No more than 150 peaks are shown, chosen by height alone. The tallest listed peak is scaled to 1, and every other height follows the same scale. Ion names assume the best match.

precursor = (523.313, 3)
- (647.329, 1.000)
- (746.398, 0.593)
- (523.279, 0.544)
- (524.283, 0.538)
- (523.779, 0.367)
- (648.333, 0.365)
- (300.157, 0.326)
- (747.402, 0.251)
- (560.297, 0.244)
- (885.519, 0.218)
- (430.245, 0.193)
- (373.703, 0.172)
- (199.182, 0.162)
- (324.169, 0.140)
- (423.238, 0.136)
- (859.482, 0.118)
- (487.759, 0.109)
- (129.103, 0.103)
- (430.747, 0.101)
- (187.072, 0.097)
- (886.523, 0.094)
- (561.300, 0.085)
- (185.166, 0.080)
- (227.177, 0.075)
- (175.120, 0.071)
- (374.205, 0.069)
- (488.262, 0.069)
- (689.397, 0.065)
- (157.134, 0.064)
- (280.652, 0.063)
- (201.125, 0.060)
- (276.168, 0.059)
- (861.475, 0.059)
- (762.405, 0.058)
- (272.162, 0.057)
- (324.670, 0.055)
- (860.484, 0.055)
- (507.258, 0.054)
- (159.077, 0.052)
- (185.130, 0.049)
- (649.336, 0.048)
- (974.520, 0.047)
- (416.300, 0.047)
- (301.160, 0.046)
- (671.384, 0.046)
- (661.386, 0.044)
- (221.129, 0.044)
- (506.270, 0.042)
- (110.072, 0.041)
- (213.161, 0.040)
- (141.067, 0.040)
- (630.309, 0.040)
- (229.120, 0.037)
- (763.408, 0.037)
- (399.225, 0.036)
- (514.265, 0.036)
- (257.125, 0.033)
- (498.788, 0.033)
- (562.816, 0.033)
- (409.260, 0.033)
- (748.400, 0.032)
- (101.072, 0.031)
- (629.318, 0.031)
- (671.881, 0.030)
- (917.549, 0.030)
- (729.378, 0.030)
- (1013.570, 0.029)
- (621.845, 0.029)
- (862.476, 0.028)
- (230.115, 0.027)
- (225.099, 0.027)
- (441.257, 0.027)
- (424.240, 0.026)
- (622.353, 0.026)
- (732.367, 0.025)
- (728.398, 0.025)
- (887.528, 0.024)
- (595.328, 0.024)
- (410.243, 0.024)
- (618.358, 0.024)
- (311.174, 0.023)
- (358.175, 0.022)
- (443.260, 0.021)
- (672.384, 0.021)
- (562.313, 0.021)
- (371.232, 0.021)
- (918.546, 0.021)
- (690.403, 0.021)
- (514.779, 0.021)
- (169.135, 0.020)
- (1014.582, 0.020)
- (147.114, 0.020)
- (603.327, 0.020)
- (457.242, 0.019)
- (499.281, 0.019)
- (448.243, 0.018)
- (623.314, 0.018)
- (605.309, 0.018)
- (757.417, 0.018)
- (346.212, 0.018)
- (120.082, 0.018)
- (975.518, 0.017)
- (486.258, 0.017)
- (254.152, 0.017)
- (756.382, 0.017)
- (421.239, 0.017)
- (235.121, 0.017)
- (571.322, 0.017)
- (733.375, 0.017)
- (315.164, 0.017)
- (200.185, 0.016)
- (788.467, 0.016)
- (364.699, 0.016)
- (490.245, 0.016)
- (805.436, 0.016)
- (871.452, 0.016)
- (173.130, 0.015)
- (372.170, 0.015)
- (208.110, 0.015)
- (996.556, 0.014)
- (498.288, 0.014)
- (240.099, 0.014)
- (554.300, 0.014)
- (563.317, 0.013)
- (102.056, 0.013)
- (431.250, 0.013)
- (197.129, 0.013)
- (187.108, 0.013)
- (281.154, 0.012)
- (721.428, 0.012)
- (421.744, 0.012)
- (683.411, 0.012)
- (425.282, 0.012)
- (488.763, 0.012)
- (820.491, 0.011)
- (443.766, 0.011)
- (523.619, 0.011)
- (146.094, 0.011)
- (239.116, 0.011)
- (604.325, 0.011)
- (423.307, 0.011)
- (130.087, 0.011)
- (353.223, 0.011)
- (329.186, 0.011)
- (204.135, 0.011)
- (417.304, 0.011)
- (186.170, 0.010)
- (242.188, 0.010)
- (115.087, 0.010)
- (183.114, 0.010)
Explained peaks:
| m/z | ion |
|---|---|
| 147.114 | y1 |
| 416.300 | y3 |
| 618.358 | y5 |
| 689.397 | y6 |
| 788.467 | y7 |
| 885.519 | y8 |
| 443.260 | y8++ |
| 1013.570 | y9 |
| 571.322 | y10++ |
| 621.845 | y11++ |
| 671.384 | y12++ |
| 227.177 | b2 |
| 683.411 | b6 |
| 129.103 | y1-H2O |
| 130.087 | y1-NH3 |
| 996.556 | y9-NH3 |
| 498.288 | y9-H2O++ |
| 562.313 | y10-H2O++ |
| 562.816 | y10-NH3++ |
| 199.182 | a2 |
| 101.072 | Imm-Q |
| 200.185 | a2 iso1 |
| 417.304 | y3 iso1 |
| 443.766 | y8++ iso1 |
| 563.317 | y10-NH3++ iso1 |
| 671.881 | y12++ iso1 |
| 672.384 | y12++ iso2 |
| 690.403 | y6 iso1 |
| 886.523 | y8 iso1 |
| 887.528 | y8 iso2 |
| 1014.582 | y9 iso1 |
Proposed sequence: LIVTQQPVASDIRK
Match confidence: strong
Molecular formula: C69H122N20O21
Bonds covered: 10 of 13
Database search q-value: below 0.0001
From protein: Phosphate-specific transport system accessory protein PhoU (DEACI_0986, A0A8S0WM61)
Protein positions: 66-79
Taxon: Acididesulfobacillus acetoxydans
Residues whose order the peaks leave open: S10-D11, I12-R13
Likely interfering peptide: ADIVSHFTR, charge 2, m/z 523.28; its peaks: y1 175.120, b2 187.072, y2 276.168, b3 300.157, b4 399.225, y3 423.238, b5 486.258, y4 560.297, b6 623.314, y5 647.329, y6 746.398, y7 859.482

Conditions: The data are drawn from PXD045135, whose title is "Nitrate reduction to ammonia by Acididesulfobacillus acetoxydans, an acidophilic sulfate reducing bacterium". Sample: Acididesulfobacillus acetoxydans. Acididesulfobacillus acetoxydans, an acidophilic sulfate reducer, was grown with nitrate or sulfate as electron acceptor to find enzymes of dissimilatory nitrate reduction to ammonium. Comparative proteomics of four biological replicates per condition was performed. The sample: strain: DSM 29876; material: cells; medium: anoxic basal medium with glycerol and yeast extract; time: mid-exponential phase; treatment: nitrate as electron acceptor (20 mM nitrate). Proteins were cut into peptides with trypsin. Recorded with HCD fragmentation (instrument: Orbitrap Exploris 480).